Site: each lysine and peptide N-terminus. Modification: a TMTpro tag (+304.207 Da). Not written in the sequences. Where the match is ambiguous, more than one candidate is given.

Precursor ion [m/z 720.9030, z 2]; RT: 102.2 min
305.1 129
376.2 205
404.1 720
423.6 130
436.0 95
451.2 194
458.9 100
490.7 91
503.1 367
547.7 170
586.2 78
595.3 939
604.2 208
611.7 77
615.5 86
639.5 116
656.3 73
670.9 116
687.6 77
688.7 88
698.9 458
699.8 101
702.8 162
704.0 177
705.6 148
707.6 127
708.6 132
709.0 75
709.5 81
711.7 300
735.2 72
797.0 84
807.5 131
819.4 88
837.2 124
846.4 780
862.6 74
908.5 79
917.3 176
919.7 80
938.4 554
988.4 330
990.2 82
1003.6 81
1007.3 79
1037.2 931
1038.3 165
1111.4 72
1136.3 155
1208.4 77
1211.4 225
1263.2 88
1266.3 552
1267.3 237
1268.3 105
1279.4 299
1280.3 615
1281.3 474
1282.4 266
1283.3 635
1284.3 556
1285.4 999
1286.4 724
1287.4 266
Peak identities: 595.3 (y(5)), 837.2 (y(7)), 938.4 (y(8)), 1037.2 (y(9)), 404.1 (b(1)), 503.1 (b(2)), 604.2 (b(3)), 846.4 (b(5)), 917.3 (b(6)), 988.4 (b(7)), 1266.3 (b(9)), 436.0 (y(3)-17), 586.2 (b(3)-18), 376.2 (a(1)), 711.7 (precursor-18(2+)), 1038.3 (y(9)+i), 1267.3 (b(9)+i)
Top hit: VVTIEAAYDR (99%)
Share of listed intensity explained: 42%; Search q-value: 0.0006; Protein match: Gene 33 protein (33, P06226); Protein positions: 56-65; Taxon: Bacillus phage; Order taken from the database: I4-E5, Y8-D9

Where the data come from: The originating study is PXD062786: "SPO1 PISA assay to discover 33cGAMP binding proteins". The analysed material came from Bacillus phage SPO1. Recorded for this sample: material: phage-infected cell lysate; extract: soluble protein after heat treatment (PISA); multiplexed conditions: buffer control, 3′3′-cGAMP 200 µM, 3′3′-cGG 200 µM; heat gradient 48–58 °C. The peptides result from digestion with trypsin. Spectra were acquired by CID fragmentation; the instrument was Orbitrap Eclipse. Expect fragment mass errors of up to 0.5 m/z.